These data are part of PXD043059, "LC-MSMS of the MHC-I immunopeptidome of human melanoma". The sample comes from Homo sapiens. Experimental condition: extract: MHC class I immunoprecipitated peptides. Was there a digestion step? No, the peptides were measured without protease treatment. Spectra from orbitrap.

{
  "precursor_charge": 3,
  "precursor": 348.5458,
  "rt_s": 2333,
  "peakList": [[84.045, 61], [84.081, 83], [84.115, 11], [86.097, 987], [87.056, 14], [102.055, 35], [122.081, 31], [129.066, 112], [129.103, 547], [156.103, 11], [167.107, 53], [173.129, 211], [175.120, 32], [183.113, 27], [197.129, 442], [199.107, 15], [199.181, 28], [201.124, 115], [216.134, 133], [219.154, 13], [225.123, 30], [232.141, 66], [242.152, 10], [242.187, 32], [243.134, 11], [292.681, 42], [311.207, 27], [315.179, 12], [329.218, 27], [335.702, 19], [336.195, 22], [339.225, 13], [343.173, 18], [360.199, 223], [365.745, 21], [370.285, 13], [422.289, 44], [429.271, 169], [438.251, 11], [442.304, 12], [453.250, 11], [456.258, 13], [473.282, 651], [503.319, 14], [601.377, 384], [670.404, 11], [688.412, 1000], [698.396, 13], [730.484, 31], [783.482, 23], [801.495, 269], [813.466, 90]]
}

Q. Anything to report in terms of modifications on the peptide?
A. Nope.

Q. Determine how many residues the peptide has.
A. Its length is 9 residues.

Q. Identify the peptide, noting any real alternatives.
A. {"EIISKLQGR": "99%"}

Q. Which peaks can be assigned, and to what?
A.
y6 688.412
imm. L/I 86.097
y4 473.282
y5 601.377
y7 801.495
y3 360.199
IS-CO internal 173.129
SK internal 216.134
IS internal 201.124
imm. K-NH3 84.081
y2 232.141
imm. E-H2O 84.045
y5-NH3++ 292.681
a1 102.055
y1 175.120
KL internal 242.187
b2-H2O 225.123
ISK internal 329.218
IS-H2O internal 183.113
ISK-H2O internal 311.207
y7-H2O 783.482
y6-NH3++ 336.195
y6-H2O++ 335.702
y3-NH3 343.173
y4-NH3 456.258
IISK internal 442.304
y6-H2O 670.404
b2 243.134
LQ internal 242.152

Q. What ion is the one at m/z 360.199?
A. m/z 360.199, ion y3, the last 3 residues (QGR), charge 1+.

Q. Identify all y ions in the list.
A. y1, y2, y3, y4, y5, y6 and y7.